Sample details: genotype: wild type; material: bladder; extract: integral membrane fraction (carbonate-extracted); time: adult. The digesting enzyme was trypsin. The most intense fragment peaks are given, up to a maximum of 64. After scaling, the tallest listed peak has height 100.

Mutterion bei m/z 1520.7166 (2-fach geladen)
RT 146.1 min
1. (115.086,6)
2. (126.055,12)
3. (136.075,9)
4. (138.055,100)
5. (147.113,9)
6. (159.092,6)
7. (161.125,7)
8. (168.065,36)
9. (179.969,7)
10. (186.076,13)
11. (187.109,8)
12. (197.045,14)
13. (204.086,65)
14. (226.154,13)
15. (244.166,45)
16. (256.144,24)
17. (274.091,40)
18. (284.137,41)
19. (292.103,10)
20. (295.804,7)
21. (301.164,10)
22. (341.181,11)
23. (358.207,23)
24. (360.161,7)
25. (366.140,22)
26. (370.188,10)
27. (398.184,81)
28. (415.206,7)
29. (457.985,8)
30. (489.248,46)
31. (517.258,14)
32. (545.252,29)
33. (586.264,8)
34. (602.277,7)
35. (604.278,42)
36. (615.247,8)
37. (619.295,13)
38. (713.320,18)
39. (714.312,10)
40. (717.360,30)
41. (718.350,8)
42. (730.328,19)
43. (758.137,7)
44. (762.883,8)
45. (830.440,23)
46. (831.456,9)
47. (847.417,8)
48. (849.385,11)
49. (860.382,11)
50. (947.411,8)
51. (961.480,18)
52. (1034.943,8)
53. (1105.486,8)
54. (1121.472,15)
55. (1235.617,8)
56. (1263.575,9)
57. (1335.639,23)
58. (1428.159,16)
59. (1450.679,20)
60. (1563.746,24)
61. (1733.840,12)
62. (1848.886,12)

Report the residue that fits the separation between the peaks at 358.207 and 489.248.
The gap equals 131.041 and corresponds to methionine (M), which has a residue mass of 131.040.

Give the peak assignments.
147.11 y(1), 244.17 y(2), 358.21 y(3), 489.25 y(4), 604.28 y(5), 717.36 y(6), 830.44 y(7), 961.48 y(8), 1335.64 y(11), 1450.68 y(12), 1563.75 y(13), 1733.84 y(15), 1848.89 y(16), 187.11 b(2), 226.15 y(2)-H2O, 341.18 y(3)-NH3, 586.26 y(5)-H2O, 714.31 b(6)-NH3, 360.16 int. LDM, 398.18 int. PWN, 545.25 int. PWNF, 730.33 int. PWNFGQ, 159.09 Imm-W

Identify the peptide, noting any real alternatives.
SVPWNFGQFEDGILDTC(cam)LMLLDMNPK - 0.99

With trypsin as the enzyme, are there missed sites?
None.

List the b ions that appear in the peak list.
b2.

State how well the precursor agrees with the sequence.
Calc. m/z 1520.7163, error +0.2 ppm.